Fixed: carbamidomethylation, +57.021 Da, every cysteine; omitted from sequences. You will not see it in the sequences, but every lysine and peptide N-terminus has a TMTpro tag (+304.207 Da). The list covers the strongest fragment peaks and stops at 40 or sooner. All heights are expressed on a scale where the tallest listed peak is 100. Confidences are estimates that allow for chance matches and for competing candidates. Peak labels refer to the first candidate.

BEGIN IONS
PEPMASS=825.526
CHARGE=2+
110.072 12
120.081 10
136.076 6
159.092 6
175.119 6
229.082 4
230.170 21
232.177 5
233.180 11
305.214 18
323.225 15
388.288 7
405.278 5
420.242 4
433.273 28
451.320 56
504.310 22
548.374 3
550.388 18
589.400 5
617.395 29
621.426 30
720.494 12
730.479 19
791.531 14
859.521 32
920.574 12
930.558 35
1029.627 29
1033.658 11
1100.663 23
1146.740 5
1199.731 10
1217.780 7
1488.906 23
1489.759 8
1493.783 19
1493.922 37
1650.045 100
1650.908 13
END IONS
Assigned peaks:
305.214  whole tag
405.278  a(1)
433.273  b(1)
451.320  y(1)
504.310  b(2)
550.388  y(2)
589.400  a(3)
617.395  b(3)
621.426  y(3)
720.494  y(4)
730.479  b(4)
791.531  y(5)
859.521  b(5)
920.574  y(6)
930.558  b(6)
1029.627  b(7)
1033.658  y(7)
1100.663  b(8)
1146.740  y(8)
1199.731  b(9)
1217.780  y(9)
1650.045  precursor
Likeliest peptide: QALLEAVAVK
Assignment confidence: confident, 99%
Modified residues: only the fixed ones; Formula: C63[13C]14H134N14[15N]4O20; Monoisotopic mass: 1649.0373 Da; Explained intensity: 71%; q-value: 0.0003; Protein's organism: Python bivittatus

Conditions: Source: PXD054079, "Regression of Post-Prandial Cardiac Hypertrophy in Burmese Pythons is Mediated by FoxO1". Sample: Python bivittatus. Conditions of this sample: material: heart ventricle tissue; mixed: pooled feeding timepoints (TMT multiplex). The protein sample was treated with trypsin for digestion. The data come from Q Exactive HF-X. Fragment m/z values are singly charged equivalents where a charge could be assigned, and as recorded otherwise.